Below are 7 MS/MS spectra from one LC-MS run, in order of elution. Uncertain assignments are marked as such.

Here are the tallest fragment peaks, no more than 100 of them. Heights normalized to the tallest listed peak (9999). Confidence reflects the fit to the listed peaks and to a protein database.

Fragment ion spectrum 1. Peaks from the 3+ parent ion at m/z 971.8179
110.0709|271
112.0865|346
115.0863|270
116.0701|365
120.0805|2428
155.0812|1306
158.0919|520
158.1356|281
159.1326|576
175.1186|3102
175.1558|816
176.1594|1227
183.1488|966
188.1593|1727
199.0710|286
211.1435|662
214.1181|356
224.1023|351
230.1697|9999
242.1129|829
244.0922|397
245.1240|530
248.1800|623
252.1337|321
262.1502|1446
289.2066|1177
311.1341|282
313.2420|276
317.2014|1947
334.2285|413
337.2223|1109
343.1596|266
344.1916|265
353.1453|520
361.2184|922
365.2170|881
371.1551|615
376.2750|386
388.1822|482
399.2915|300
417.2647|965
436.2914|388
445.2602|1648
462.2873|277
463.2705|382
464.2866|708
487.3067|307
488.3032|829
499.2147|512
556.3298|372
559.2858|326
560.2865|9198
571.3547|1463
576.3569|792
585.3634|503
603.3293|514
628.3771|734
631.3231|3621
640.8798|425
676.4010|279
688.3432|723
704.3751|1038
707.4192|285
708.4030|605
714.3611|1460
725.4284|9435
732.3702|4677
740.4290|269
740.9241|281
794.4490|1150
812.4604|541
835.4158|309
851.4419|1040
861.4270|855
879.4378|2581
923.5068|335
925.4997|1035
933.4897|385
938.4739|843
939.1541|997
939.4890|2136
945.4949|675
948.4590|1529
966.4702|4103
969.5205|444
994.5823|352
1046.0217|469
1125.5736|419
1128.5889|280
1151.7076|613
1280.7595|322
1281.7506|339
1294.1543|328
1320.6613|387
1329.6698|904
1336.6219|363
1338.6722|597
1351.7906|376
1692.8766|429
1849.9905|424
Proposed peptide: (tmt)-SQDATFSPGSEQAEK(tmt)S(ph)PGPIVSR
Reliability: 99%
Elemental formula: C116[13C]8H200N31[15N]2O45P
Error: -0.1 ppm
Protein's organism: Homo sapiens
Peak annotations:
ion	m/z
tag ion	230.1697
y(7)	725.4284
b(3)	560.2865
b(5)	732.3702
b(7)	966.4702
b(4)	631.3231
y(1)	175.1186
b(6)	879.4378
imm F	120.0805
precursor-H3PO4+++ iso1	939.4890
b(1)	317.2014
b(2)	445.2602
b(7)-H2O	948.4590
y(5)	571.3547
b(5)-H2O	714.3611
y(2)	262.1502
int. PG	155.0812
a(1)	289.2066
y(8)-H3PO4	794.4490
a(6)	851.4419
a(5)	704.3751
y(16)-H3PO4++	925.4997
precursor-H3PO4+++	939.1541
int. PI-CO	183.1488
a(2)	417.2647
y(3)	361.2184
int. PGPI	365.2170
b(6)-H2O	861.4270
a(7)	938.4739
int. SPG	242.1129
y(9)-H3PO4++	576.3569
y(6)	628.3771
int. PGPIV	464.2866
int. PI	211.1435
int. PGSE	371.1551
y(9)-H3PO4	1151.7076
y(7)-NH3	708.4030
y(2)-NH3	245.1240
y(1)-NH3	158.0919
a(4)	603.3293
int. PGSEQ	499.2147
b(16)-H3PO4++	1046.0217
y(10)-H3PO4++	640.8798
y(16)-H3PO4	1849.9905
int. QD	244.0922
y(11)-H3PO4	1351.7906
b(11)	1336.6219
int. SPG-H2O	224.1023
imm R-NH3	112.0865
y(10)-H3PO4	1280.7595
int. PGP	252.1337
int. EK(tmt)	487.3067
y(7)-H2O	707.4192
y(12)-H3PO4++ iso1	740.9241
y(20)-H3PO4++	1128.5889
y(11)-H3PO4++	676.4010
y(12)-H3PO4++	740.4290
y(3)-NH3	344.1916

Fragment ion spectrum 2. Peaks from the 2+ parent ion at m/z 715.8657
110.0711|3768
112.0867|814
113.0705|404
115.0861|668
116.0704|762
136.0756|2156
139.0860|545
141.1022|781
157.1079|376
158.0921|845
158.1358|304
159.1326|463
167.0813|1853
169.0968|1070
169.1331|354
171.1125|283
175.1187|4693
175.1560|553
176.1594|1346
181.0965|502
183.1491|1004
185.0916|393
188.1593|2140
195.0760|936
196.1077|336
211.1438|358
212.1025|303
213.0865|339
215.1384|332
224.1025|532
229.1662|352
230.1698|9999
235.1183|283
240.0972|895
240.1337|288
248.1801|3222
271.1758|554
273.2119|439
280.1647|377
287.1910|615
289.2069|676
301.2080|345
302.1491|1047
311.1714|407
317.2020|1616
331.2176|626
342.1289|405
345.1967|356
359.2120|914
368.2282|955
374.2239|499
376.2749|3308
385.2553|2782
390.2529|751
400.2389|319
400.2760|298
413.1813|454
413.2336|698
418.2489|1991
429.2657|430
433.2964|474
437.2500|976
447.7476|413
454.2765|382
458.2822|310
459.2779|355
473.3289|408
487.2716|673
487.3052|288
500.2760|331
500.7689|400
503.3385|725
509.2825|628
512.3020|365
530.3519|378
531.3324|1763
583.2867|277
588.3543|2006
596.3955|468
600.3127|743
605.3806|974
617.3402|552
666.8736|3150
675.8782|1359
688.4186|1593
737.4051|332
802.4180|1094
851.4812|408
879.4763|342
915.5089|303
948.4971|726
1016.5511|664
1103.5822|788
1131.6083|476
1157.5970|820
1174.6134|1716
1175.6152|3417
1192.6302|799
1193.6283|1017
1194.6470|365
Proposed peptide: (tmt)-STLGQYS(ph)PLR
Reliability: 99%
Elemental formula: C57[13C]4H101N15[15N]O21P
Error: -0.1 ppm
Protein's organism: Homo sapiens
Peak annotations:
ion	m/z
tag ion	230.1698
y(1)	175.1187
precursor-H3PO4++	666.8736
y(3)	385.2553
imm Y	136.0756
b(4)	588.3543
b(2)	418.2489
b(3)	531.3324
b(1)	317.2020
y(7)-H3PO4	802.4180
y(3)-NH3	368.2282
y(1)-NH3	158.0921
imm R-NH3	112.0867
a(2)	390.2529
b(7)-H3PO4	948.4971
a(3)	503.3385
a(1)	289.2069
y(9)-H3PO4	1016.5511
y(2)-NH3	271.1758
y(5)-H3PO4	617.3402
y(6)-H2O++	413.1813
a(6)	851.4812
y(4)-H3PO4	454.2765
y(1)-H2O	157.1079
b(6)	879.4763
b(2)-H2O	400.2389
y(8)-H3PO4	915.5089

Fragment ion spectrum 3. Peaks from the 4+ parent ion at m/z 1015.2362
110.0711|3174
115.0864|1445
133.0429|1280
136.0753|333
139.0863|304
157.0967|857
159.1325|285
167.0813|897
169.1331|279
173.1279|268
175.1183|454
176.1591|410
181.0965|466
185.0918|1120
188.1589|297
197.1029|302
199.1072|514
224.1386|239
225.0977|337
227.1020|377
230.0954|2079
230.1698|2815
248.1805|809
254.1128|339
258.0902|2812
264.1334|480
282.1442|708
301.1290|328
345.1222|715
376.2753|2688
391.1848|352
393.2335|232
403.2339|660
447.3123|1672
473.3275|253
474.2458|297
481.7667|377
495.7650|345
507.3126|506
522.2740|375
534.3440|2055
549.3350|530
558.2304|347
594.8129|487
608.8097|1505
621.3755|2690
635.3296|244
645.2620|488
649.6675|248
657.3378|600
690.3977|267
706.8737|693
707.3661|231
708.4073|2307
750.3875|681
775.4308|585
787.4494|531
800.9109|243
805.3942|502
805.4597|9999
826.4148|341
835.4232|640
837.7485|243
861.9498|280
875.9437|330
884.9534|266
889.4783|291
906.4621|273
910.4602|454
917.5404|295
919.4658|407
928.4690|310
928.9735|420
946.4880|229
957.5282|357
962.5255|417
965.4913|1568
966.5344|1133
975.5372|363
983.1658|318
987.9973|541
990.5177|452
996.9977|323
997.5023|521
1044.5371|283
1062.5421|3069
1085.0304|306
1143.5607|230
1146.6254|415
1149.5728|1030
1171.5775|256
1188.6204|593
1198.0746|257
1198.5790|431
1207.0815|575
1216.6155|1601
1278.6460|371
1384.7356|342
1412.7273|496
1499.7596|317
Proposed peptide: (tmt)-YRPENTPEPVSTS(ph)VSHYGAEPTTVSPC(cam)PSSSAK(tmt)
Reliability: 85%
Next best: (tmt)-YRPENTPEPVST(ph)SVSHYGAEPTTVSPC(cam)PSSSAK(tmt) [10%]
Elemental formula: C166[13C]8H272N43[15N]2O62PS
Error: -0.6 ppm
Protein's organism: Homo sapiens
Peak annotations (first sequence):
ion	m/z
y(6)	805.4597
imm H	110.0711
y(8)	1062.5421
tag ion	230.1698
int. PC(cam)	258.0902
y(4)	621.3755
y(1)	376.2753
y(5)	708.4073
int. PC(cam)-CO	230.0954
y(3)	534.3440
y(2)	447.3123
b(8)	1216.6155
y(7)	965.4913
b(8)++	608.8097
imm C(cam)	133.0429
int. SP	185.0918
y(9)	1149.5728
int. SP-H2O	167.0813
int. SP-CO	157.0967
int. SPC(cam)	345.1222
b(10)++	706.8737
b(11)++	750.3875
y(6)++	403.2339
b(13)-H3PO4++	835.4232
b(9)++	657.3378
a(8)	1188.6204
b(4)	775.4308
b(20)-H3PO4++	1207.0815
y(6)-H2O	787.4494
b(2)	549.3350
b(16)-H3PO4++ iso1	997.5023
int. TP	199.1072
b(10)	1412.7273
int. TP-H2O	181.0965
b(6)	990.5177
b(15)-H3PO4++ iso1	928.9735
a(6)	962.5255
int. PE	227.1020
b(6)++	495.7650
a(10)	1384.7356
int. SH	225.0977
imm Y	136.0753
int. HY	301.1290
b(16)-H3PO4++	996.9977
b(11)	1499.7596
b(15)-H3PO4++	928.4690
int. SH-CO	197.1029
y(7)-H2O++	474.2458
b(5)	889.4783
y(8)-H2O	1044.5371
y(5)-H2O	690.3977
b(14)-H3PO4++	884.9534
b(12)++	800.9109
b(1)	393.2335

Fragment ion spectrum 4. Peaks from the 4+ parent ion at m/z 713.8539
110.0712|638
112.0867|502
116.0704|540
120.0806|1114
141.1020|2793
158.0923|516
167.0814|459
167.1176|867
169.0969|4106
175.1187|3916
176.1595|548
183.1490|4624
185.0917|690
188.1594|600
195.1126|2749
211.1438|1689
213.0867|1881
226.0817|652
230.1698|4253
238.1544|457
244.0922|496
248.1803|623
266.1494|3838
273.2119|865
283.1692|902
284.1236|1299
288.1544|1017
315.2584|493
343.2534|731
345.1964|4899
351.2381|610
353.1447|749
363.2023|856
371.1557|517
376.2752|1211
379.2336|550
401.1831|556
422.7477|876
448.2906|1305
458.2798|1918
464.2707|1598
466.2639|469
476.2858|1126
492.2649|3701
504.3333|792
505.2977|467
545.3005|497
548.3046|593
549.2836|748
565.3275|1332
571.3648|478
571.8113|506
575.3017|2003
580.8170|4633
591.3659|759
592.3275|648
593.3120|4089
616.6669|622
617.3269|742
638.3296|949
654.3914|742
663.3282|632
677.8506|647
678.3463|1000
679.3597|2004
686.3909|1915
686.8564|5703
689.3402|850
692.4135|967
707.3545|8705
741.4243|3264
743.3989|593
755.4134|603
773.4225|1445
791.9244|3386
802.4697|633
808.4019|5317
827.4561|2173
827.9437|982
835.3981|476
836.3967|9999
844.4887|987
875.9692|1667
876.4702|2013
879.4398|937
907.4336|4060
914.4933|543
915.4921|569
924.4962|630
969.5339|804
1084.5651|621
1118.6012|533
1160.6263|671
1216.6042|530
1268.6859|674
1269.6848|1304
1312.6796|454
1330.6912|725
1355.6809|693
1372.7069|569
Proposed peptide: (tmt)-DFTNEAPPAPLPDASASPLS(ph)PHRR
Reliability: 95%
Next best: (tmt)-DFTNEAPPAPLPDASAS(ph)PLSPHRR [5%]
Elemental formula: C119[13C]4H192N34[15N]O41P
Error: +0.3 ppm
Protein's organism: Homo sapiens
Peak annotations (first sequence):
ion	m/z
b(5)	836.3967
b(4)	707.3545
y(13)-H3PO4++	686.8564
a(5)	808.4019
b(1)	345.1964
y(11)-H3PO4++	580.8170
int. PL-CO	183.1490
tag ion	230.1698
int. AP	169.0969
b(3)	593.3120
b(6)	907.4336
y(1)	175.1187
int. APP	266.1494
b(2)	492.2649
y(15)-H3PO4++	791.9244
int. AP-CO	141.1020
int. PP	195.1126
y(17)-H3PO4++ iso1	876.4702
a(4)	679.3597
b(3)-H2O	575.3017
int. PD	213.0867
int. PL	211.1438
y(17)-H3PO4++	875.9692
a(2)	464.2707
y(4)	565.3275
int. PDA	284.1236
int. PPAPL	476.2858
imm F	120.0806
y(7)-H3PO4	844.4887
y(12)-H3PO4++	638.3296
a(6)	879.4398
y(4)++	283.1692
y(7)-H3PO4++	422.7477
int. PP-CO	167.1176
int. PPAP	363.2023
b(4)-H2O	689.3402
int. SP	185.0917
y(11)-H3PO4	1160.6263
int. NE-H2O	226.0817
imm H	110.0712
y(18)-H3PO4++	924.4962
y(14)-H3PO4++	743.3989
y(4)-NH3	548.3046
y(13)-H3PO4	1372.7069
int. PAPL	379.2336
int. PDAS	371.1557
y(1)-NH3	158.0923
imm R-NH3	112.0867
y(10)-H3PO4++	545.3005
int. NE	244.0922
y(8)-H3PO4++	466.2639
int. SP-H2O	167.0814

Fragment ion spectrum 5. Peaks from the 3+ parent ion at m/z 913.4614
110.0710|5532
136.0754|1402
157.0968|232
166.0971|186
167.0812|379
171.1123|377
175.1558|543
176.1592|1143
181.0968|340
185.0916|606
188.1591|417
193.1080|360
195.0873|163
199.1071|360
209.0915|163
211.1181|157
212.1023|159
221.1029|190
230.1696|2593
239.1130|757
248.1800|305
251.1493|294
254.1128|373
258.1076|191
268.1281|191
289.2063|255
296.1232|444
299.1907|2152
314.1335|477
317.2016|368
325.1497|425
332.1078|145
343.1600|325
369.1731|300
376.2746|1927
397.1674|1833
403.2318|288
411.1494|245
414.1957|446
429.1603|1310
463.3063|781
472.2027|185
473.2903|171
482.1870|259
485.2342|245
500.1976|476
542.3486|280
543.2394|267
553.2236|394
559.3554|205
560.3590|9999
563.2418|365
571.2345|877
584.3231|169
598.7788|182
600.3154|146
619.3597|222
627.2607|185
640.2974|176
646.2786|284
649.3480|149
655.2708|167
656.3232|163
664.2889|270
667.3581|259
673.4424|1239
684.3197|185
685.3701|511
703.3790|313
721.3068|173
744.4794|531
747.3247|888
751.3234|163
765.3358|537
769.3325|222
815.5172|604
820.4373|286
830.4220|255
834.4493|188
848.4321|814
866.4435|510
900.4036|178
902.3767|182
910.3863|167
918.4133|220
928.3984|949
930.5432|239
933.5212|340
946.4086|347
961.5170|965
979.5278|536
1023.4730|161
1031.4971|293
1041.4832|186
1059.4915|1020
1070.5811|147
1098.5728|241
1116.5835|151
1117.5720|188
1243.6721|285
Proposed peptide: (tmt)-S(ph)PSTTYLHTPTPSEDAAIPSK(tmt)
Reliability: 98%
Elemental formula: C112[13C]8H191N26[15N]2O42P
Error: +0.2 ppm
Protein's organism: Homo sapiens
Peak annotations:
ion	m/z
y(3)	560.3590
imm H	110.0710
tag ion	230.1696
y(1)	376.2746
b(1)	397.1674
imm Y	136.0754
int. PSED	429.1603
y(4)	673.4424
b(7)	1059.4915
b(7)-H3PO4	961.5170
b(6)-H2O	928.3984
int. PSEDAA	571.2345
b(6)-H3PO4	848.4321
y(2)	463.3063
int. HT	239.1130
int. PS	185.0916
y(6)	815.5172
b(5)-H2O	765.3358
y(5)	744.4794
b(5)-H3PO4	685.3701
int. PSE	314.1335
int. PSEDA	500.1976
int. PSE-H2O	296.1232
int. PS-H2O	167.0812
int. TP-CO	171.1123
b(3)-H2O	563.2418
int. TP	199.1071
b(6)	946.4086
int. TP-H2O	181.0968
a(1)	369.1731
int. LH	251.1493
a(7)	1031.4971
y(10)	1243.6721
y(3)-H2O	542.3486
b(4)-H2O	664.2889
b(8)-H3PO4	1098.5728
y(7)	930.5432
int. PS-CO	157.0968
a(6)	918.4133
int. DAA	258.1076
int. HT-H2O	221.1029
b(7)-H2O	1041.4832
int. PTPSED	627.2607
b(8)++	598.7788
b(9)-H2O++	640.2974
b(4)-H3PO4	584.3231
int. HT-CO	211.1181
b(9)-H3PO4++	600.3154
int. SED	332.1078

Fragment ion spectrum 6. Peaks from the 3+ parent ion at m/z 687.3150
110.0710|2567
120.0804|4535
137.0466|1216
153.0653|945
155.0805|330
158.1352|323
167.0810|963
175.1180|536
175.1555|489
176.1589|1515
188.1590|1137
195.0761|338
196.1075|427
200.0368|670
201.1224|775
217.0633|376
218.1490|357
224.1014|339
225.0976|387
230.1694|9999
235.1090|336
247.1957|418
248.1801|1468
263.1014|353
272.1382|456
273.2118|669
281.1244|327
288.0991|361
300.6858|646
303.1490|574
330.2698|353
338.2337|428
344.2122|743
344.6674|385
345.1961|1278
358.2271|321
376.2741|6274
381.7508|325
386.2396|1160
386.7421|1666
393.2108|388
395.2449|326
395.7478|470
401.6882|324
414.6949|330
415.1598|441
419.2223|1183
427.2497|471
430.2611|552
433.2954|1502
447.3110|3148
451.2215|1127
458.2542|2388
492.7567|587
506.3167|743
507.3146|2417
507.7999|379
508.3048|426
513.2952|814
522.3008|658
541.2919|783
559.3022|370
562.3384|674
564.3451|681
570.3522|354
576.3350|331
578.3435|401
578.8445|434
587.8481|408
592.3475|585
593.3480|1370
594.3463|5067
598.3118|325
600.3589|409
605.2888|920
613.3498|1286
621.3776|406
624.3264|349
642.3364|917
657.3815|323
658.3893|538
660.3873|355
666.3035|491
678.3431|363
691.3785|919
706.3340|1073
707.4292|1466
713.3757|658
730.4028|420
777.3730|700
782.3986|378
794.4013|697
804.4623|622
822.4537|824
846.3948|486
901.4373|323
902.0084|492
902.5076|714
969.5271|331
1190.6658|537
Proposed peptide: (tmt)-NNM(ox)TAS(ph)M(ox)FDLSMK(tmt)
Reliability: 98%
Elemental formula: C77[13C]8H141N18[15N]2O30PS3
Error: +0.0 ppm
Peak annotations:
ion	m/z
tag ion	230.1694
y(1)	376.2741
y(3)	594.3463
imm F	120.0804
y(2)	507.3146
b(2)	458.2542
y(4)	707.4292
b(4)	706.3340
b(3)	605.2888
b(4)-CH4SO	642.3364
y(5)	822.4537
b(3)-CH4SO	541.2919
b(1)	344.2122
b(5)	777.3730
b(5)-CH4SO	713.3757
a(2)	430.2611
b(6)-H3PO4	846.3948
a(4)	678.3431
y(3)-H2O	576.3350
y(6)	969.5271

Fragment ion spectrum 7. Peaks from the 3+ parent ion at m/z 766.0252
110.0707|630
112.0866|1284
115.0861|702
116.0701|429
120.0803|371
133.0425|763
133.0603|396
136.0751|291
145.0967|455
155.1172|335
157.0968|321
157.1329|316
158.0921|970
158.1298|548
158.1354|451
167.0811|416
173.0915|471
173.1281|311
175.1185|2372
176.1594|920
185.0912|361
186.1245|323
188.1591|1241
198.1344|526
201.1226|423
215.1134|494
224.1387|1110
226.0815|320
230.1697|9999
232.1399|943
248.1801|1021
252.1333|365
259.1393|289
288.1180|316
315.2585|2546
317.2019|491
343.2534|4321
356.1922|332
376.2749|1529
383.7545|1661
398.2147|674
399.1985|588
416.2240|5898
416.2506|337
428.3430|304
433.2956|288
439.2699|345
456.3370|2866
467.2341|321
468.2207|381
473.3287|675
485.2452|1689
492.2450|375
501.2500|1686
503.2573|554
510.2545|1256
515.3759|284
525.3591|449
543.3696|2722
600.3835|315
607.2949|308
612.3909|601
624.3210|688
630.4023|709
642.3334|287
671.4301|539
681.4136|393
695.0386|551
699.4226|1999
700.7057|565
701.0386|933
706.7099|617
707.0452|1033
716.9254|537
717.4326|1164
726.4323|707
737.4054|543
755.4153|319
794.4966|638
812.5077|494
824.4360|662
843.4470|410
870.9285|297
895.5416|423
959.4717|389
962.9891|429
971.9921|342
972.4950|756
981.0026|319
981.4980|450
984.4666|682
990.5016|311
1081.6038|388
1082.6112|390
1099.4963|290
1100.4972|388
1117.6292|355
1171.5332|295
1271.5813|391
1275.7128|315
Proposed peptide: (tmt)-LLSSSLT(ph)ADC(cam)S(ph)LRSPSGR
Reliability: 75%
Next best: (tmt)-LLSSSLT(ph)ADC(cam)SLRS(ph)PSGR [15%]; (tmt)-LLSSSLTADC(cam)S(ph)LRS(ph)PSGR [5%]
Protein's organism: Homo sapiens
Peak annotations (first sequence):
ion	m/z
tag ion	230.1697
y(4)	416.2240
b(1)	343.2534
b(2)	456.3370
b(3)	543.3696
a(1)	315.2585
y(1)	175.1185
b(5)-H2O	699.4226
y(5)-H2O	485.2452
y(9)-H3PO4++	501.2500
imm R-NH3	112.0866
b(5)	717.4326
y(1)-NH3	158.0921
y(2)	232.1399
imm C(cam)	133.0425
b(4)	630.4023
y(4)-H2O	398.2147
b(4)-H2O	612.3909
y(4)-NH3	399.1985
y(5)	503.2573
y(2)-NH3	215.1134
b(6)-H2O	812.5077
b(3)-H2O	525.3591
int. LS	201.1226
int. SP-H2O	167.0811
y(5)++	252.1333
int. SP	185.0912
int. SP-CO	157.0968
y(7)-NH3	755.4153
int. LS-CO	173.1281
a(2)	428.3430
y(6)-NH3	642.3334
a(3)	515.3759

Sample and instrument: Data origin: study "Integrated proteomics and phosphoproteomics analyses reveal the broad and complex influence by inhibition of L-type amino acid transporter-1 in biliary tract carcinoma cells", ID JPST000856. The sample is from Homo sapiens. Sample details: strain: KKU-100; material: biliary tract cancer cells; extract: IMAC phosphopeptide enrichment. The enzyme used for digestion was trypsin. Tandem mass spectra were obtained on Q Exactive.